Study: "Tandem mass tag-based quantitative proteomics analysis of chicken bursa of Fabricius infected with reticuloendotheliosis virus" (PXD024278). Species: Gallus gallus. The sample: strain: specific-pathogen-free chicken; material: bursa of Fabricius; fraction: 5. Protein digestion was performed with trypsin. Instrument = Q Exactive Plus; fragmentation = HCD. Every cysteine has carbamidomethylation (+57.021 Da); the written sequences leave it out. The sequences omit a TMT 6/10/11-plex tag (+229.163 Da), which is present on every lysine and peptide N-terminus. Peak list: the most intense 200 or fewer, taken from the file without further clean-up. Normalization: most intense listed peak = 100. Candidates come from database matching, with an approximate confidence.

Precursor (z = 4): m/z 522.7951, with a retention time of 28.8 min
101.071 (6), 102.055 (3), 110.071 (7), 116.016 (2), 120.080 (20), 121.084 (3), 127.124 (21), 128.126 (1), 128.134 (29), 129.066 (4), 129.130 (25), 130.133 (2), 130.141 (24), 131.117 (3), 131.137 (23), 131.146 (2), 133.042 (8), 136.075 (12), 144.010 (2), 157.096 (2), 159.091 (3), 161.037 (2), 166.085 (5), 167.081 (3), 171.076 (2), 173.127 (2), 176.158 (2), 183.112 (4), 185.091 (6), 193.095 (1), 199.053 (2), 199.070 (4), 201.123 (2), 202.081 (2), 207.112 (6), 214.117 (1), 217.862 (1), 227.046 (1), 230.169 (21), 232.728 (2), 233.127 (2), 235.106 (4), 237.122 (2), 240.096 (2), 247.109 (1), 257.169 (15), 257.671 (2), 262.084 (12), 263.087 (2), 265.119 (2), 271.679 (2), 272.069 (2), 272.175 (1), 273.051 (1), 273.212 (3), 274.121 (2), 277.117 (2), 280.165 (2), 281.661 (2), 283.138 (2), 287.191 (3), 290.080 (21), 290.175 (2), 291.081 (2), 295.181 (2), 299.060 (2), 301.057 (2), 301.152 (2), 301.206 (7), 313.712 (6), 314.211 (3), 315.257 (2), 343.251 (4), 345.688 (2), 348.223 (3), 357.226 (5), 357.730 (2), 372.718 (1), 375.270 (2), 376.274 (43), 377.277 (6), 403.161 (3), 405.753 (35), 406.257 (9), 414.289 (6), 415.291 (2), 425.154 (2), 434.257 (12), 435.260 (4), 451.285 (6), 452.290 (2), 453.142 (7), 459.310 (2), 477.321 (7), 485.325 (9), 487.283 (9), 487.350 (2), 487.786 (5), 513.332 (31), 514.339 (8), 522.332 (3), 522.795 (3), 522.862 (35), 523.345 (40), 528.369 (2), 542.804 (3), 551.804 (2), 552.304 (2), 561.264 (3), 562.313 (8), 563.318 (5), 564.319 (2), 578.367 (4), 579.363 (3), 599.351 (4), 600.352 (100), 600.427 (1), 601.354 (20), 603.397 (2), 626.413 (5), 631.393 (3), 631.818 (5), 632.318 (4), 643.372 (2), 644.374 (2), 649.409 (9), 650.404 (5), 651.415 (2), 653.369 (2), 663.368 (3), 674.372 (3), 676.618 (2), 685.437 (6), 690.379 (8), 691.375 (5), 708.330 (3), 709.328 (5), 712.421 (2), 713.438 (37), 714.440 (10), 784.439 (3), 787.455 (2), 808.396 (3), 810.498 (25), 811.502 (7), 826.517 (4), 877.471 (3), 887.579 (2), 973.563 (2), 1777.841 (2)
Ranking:
  ALADIICEYPSIHK (99%)
Formula: C89[13C]8H156N20[15N]2O26S; Theoretical neutral mass: 2087.1491 Da; Explained intensity: 67%; Cleavages seen: 13 of 13; Precursor neutral mass: 2087.151 Da; Residues whose order the peaks leave open: none
Fragment annotation:
  102.055 Imm-E
  110.071 Imm-H
  127.124 reporter
  128.126 reporter
  128.134 reporter
  129.130 reporter
  130.133 reporter
  130.141 reporter
  131.137 reporter
  131.146 reporter
  133.042 Imm-C(cam)
  136.075 Imm-Y
  157.096 internal-PS-CO
  167.081 internal-PS-H2O
  173.127 internal-SI-CO
  183.112 internal-SI-H2O
  185.091 internal-PS
  201.123 internal-SI
  230.169 intact tag
  257.169 y2++
  257.671 y2++ M+1
  262.084 internal-CE-CO
  263.087 internal-CE-CO M+1
  272.069 internal-CE-H2O
  273.212 a1+
  274.121 internal-IC
  290.080 internal-CE
  291.081 internal-CE M+1
  301.206 b1+
  313.712 y3++
  314.211 y3++ M+1
  348.223 y4-H2O++
  357.226 y4++
  357.730 y4++ M+1
  376.274 y1+
  377.277 y1+ M+1
  403.161 internal-ICE
  405.753 y5++
  406.257 y5++ M+1
  414.289 b2+
  415.291 b2+ M+1
  453.142 internal-CEY
  485.325 b3+
  487.283 y6++
  487.786 y6++ M+1
  513.332 y2+
  514.339 y2+ M+1
  522.795 p++++
  542.804 y7-H2O++
  551.804 y7++
  552.304 y7++ M+1
  600.352 b4+
  601.354 b4+ M+1
  626.413 y3+
  631.818 y8++
  632.318 y8++ M+1
  685.437 a5+
  713.438 b5+
  714.440 b5+ M+1
  810.498 y5+
  811.502 y5+ M+1
  826.517 b6+
  973.563 y6+